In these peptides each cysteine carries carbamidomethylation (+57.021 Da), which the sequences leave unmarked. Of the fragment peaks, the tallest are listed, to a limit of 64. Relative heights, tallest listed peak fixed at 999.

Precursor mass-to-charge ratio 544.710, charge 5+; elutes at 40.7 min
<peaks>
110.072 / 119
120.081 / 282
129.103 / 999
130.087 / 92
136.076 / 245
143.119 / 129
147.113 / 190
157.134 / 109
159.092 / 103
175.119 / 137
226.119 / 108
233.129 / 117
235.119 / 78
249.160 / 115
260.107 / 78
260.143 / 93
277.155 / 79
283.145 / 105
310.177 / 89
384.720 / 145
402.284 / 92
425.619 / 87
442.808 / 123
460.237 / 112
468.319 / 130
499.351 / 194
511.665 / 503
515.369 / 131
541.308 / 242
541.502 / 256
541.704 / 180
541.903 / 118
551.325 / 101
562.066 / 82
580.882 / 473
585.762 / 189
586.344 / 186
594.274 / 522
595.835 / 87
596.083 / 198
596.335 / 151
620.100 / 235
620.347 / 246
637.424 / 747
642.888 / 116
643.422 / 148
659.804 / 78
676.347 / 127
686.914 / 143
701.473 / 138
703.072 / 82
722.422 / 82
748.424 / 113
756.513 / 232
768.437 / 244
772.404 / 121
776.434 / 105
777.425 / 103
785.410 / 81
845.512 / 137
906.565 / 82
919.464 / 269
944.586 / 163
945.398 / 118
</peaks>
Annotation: 110.07 [H immonium], 136.08 [Y immonium], 159.09 [W immonium], 175.12 [y1], 226.12 [b2-NH3], 235.12 [internal PH], 249.16 [internal LY-CO], 260.14 [internal MK], 277.16 [internal LY], 402.28 [y3], 442.81 [y7++], 460.24 [b4-NH3], 499.35 [y8++], 511.67 [y12+++], 515.37 [y4], 541.31 [prec-NH3^5], 580.88 [y9++], 585.76 [b10-NH3++], 594.27 [b10++], 637.42 [y10++], 643.42 [y5], 701.47 [y11++], 748.42 [y18+++], 756.51 [y6]
Ranked matches:
#1 KNPHHSQWGDMKLYLKLQIVKR, 90%
Mods: none
Monoisotopic mass: 2718.4904 Da
Organism: Homo sapiens

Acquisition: Species of origin: Homo sapiens. The peptides come from proteins digested with trypsin. Fragmentation was carried out by HCD.